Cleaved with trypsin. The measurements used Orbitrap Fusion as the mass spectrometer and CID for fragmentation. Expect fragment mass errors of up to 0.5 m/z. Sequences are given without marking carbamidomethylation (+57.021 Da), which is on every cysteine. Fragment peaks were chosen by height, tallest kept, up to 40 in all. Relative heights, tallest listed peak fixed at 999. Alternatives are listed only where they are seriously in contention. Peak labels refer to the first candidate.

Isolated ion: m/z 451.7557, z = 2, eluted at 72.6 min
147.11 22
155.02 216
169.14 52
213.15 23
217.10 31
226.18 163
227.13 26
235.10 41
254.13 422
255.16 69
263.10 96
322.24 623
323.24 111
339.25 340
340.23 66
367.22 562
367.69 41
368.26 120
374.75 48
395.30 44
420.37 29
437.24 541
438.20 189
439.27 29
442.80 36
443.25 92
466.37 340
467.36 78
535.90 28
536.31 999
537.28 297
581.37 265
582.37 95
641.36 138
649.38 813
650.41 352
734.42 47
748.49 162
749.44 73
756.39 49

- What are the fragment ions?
  y4 = 536.31; y5 = 649.38; y2 = 322.24; b4 = 367.22; y3 = 437.24; b3 = 254.13; y5 13C = 650.41; b5 = 466.37; y4 13C = 537.28; b6 = 581.37; b2 = 155.02; y3 13C = 438.20; a3 = 226.18; y6 = 748.49; b6 13C = 582.37; b5 13C = 467.36; y6 13C = 749.44; y6²⁺ = 374.75; parent-H2O²⁺ = 442.80

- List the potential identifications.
  * GPVLVDFR: near certain

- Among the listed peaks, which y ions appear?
  y2, y3, y4, y5 and y6.

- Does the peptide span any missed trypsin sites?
  None present.

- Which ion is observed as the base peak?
  That peak, m/z 536.31, is y4: the last 4 residues (VDFR), charge 1+.

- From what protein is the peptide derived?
  Acetolactate synthase (AB1Y20_005076, A0AB34J562), residues 573 to 580.